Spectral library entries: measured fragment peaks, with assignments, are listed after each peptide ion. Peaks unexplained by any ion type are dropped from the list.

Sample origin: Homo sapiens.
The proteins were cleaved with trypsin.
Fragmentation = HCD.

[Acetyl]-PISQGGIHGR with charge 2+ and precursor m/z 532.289
110.071 100 immonium H
112.076 32 a(1)
140.071 65 b(1)
158.092 20 y(1)-NH3
175.119 52 y(1)
225.160 12 a(2)
232.140 11 y(2)
253.154 19 b(2)
369.200 9 y(3)
596.325 34 y(6)
724.385 19 y(7)
811.416 65 y(8)
Confidence: probable, 90%

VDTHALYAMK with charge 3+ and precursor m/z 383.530
104.053 22 immonium M
110.072 99 immonium H
129.103 100 y(1)-H2O
130.087 77 y(1)-NH3
136.076 87 immonium Y
147.113 100 y(1)
278.153 34 y(2)
336.132 10 int DTH-H2O
348.192 28 int ALY
354.141 20 int DTH
417.221 46 y(7)²⁺
419.227 9 int ALYA
425.178 41 int DTHA
467.745 21 y(8)²⁺
512.254 20 y(4)
516.253 10 y(9)-H2O²⁺
525.258 35 y(9)²⁺
625.337 19 y(5)
696.375 50 y(6)
833.432 9 y(7)
Confidence: secure, 99%

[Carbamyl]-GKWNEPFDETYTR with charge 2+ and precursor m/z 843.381
120.081 3 immonium F
159.091 16 immonium W
175.119 13 y(1)
212.103 7 b(2)-NH3
213.087 2 int ET-H2O
229.129 10 b(2)
231.096 2 int ET
276.167 4 y(2)
301.129 4 int WN
360.155 2 int PFD
387.213 9 a(3)
397.198 8 b(3)-H2O
398.184 2 b(3)-NH3
415.210 10 b(3)
430.174 2 int WNE
439.231 5 y(3)
489.195 3 int EPFD
512.226 8 b(4)-NH3
529.252 2 b(4)
540.278 14 y(4)
669.319 30 y(5)
784.346 4 y(6)
931.416 3 y(7)
1011.451 3 y(8)-NH3
1028.467 100 y(8)
1139.503 9 y(9)-H2O
1157.503 14 y(9)
1254.530 3 y(10)-NH3
1271.550 33 y(10)
1457.633 20 y(11)
Confidence: secure, 99%

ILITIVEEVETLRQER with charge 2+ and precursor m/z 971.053
101.072 19 immonium Q
102.056 21 immonium E
112.088 11 immonium R-NH3
175.119 72 y(1)
187.144 20 int IT-CO
197.129 16 int IT-H2O
199.181 79 a(2)
201.123 23 int VE-CO
215.139 37 int IT
227.176 100 b(2)
229.119 12 int VE
310.212 40 int LIT-H2O
328.225 18 int LIT
340.260 18 b(3)
423.297 54 b(4)-H2O
432.220 16 y(3)
441.307 36 b(4)
515.786 13 y(8)²⁺
580.308 21 y(9)²⁺
785.425 12 y(6)-NH3
801.430 12 y(13)²⁺
801.933 14 y(13)²⁺ M+1
802.447 19 y(6)
857.974 18 y(14)²⁺
914.475 19 y(7)-NH3
962.049 12 precursor-H2O²⁺
1013.538 13 y(8)-NH3
1142.586 18 y(9)-NH3
1159.606 11 y(9)
1271.633 21 y(10)-NH3
1288.647 12 y(10)
1370.699 30 y(11)-NH3
1387.713 11 y(11)
1388.723 11 y(11) M+1
Confidence: secure, 99%

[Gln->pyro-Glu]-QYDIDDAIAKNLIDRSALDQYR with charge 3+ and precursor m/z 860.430
101.071 19 immonium Q
136.076 61 immonium Y
158.092 13 y(1)-NH3
175.119 60 y(1)
200.139 17 int AK
201.123 61 int DI-CO
228.134 15 int NL
229.118 26 int DI
247.108 46 a(2)
275.101 37 b(2)
302.098 25 int DDA
344.146 16 int DID
390.129 47 b(3)
466.241 100 y(3)
475.218 46 a(4)
503.214 38 b(4)
504.764 47 y(8)²⁺
675.362 13 y(11)²⁺
732.389 32 y(12)²⁺
796.431 32 y(13)²⁺
823.440 16 y(14)-NH3²⁺
831.949 100 y(14)²⁺
852.421 19 y(7)
888.492 49 y(15)²⁺
924.012 48 y(16)²⁺
981.527 42 y(17)²⁺
991.495 14 y(8)-NH3
1008.524 21 y(8)
1030.524 22 y(18)-NH3²⁺
1039.042 59 y(18)²⁺
1039.538 86 y(18)²⁺ M+1
Confidence: secure, 99%

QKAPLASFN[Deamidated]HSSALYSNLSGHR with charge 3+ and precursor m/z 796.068
110.071 21 immonium H
120.080 6 b(2)-H2O²⁺
136.075 18 immonium Y
141.102 9 int AP-CO
169.097 8 int AP
175.119 44 y(1)
183.149 26 int PL-CO
211.144 18 int PL
225.098 11 int HS
228.134 21 int NL
239.150 100 b(2)-H2O
240.134 66 b(2)-NH3
257.160 25 b(2)
282.180 22 int APL
310.187 21 b(3)-H2O
311.171 48 b(3)-NH3
328.197 63 b(3)
353.217 10 int APLA
369.195 12 y(3)
456.230 32 y(4)
487.192 6 int SFN[Deamidated]H
521.307 8 b(5)-NH3
569.314 18 y(5)
592.344 6 b(6)-NH3
631.308 18 int PLASFN[Deamidated]
683.356 21 y(6)
770.389 67 y(7)
916.416 7 y(8)-NH3
933.451 71 y(8)
940.487 10 b(9)-H2O
1030.001 10 y(19)²⁺
1046.534 37 y(9)
1117.571 28 y(10)
1204.605 42 y(11)
1273.626 6 y(12)-H2O
1291.635 49 y(12)
1428.695 22 y(13)
1543.724 14 y(14)
Confidence: secure, 98%